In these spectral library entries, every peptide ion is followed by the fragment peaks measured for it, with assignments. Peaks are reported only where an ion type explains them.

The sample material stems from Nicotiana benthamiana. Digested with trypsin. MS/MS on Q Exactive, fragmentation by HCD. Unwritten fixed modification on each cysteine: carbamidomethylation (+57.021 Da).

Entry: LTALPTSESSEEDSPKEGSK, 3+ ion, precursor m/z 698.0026
171.112	6	internal PT-CO
173.091	4	internal TA
187.144	9	a2
197.128	23	b2-H2O
199.107	5	internal PT
215.139	9	b2
234.144	3	y2
268.165	54	b3-H2O
286.175	23	b3
291.166	6	y3
371.265	9	a4
399.260	5	b4
420.209	4	y4
502.215	3	internal PTSES
640.285	4	y12^2+
645.358	8	y6
704.808	3	y13^2+
732.389	9	y7
748.321	12	y14^2+
790.340	2	y15-NH3^2+
798.847	10	y15^2+
838.364	13	y16-H2O^2+
847.372	100	y16^2+
894.902	2	y17-H2O^2+
903.916	8	y17^2+
939.423	7	y18^2+
976.455	6	y9
977.467	7	y9 M+1
989.963	2	y19^2+
1105.500	4	y10
1192.532	8	y11
1279.560	11	y12
1408.590	3	y13
1495.648	7	y14
1596.677	3	y15
1693.756	2	y16
Chance of being right: 99%

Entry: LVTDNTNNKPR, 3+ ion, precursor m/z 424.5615
158.092	15	y1-NH3
175.119	34	y1
185.165	100	a2
213.160	17	b2
272.172	53	y2
365.201	7	y6^2+
400.265	9	y3
413.713	8	y7-NH3^2+
422.225	31	y7^2+
479.740	19	y8^2+
514.312	19	y4
521.256	13	y9-H2O^2+
521.751	15	y9-NH3^2+
530.262	68	y9^2+
579.796	9	y10^2+
611.321	7	y5-NH3
628.351	28	y5
729.401	24	y6
826.418	12	y7-NH3
843.443	29	y7
941.442	8	y8-NH3
958.469	12	y8
Chance of being right: 99%